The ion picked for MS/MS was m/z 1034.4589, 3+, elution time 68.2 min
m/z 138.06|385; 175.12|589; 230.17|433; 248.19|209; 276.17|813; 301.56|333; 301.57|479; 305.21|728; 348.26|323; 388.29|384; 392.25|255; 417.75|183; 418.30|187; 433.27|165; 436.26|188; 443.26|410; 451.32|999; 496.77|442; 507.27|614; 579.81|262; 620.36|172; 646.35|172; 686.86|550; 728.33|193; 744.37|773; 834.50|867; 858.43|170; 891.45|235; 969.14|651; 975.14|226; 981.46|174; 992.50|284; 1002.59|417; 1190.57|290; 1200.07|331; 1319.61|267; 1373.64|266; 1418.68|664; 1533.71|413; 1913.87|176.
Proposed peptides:
1) [TMTpro]-SDISERPS[Phospho]VDDVES[Phospho]ETGSTGALETR [favoured, 80%]
2) [TMTpro]-SDIS[Phospho]ERPSVDDVES[Phospho]ETGSTGALETR [outside chance, 10%]
3) [TMTpro]-SDISERPS[Phospho]VDDVESET[Phospho]GSTGALETR [outside chance, 10%]
Peak assignments, assuming the first:
175.12: y1
276.17: y2
646.35: y6
891.45: y9
992.50: y10
392.25: b1
507.27: b2
620.36: b3
496.77: b6++
1190.57: y12-H3PO4
1319.61: y13-H3PO4
1418.68: y14-H3PO4
1533.71: y15-H3PO4
579.81: b8-H3PO4++
686.86: b10-H3PO4++
744.37: b11-H3PO4++
858.43: b13-H3PO4++
305.21: tag ion

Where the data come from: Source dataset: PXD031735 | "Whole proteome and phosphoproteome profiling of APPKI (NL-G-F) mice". The sample analysed here came from Mus musculus. The sample: material: brain. Enzyme: trypsin. Instrument and fragmentation method: Q Exactive HF, HCD.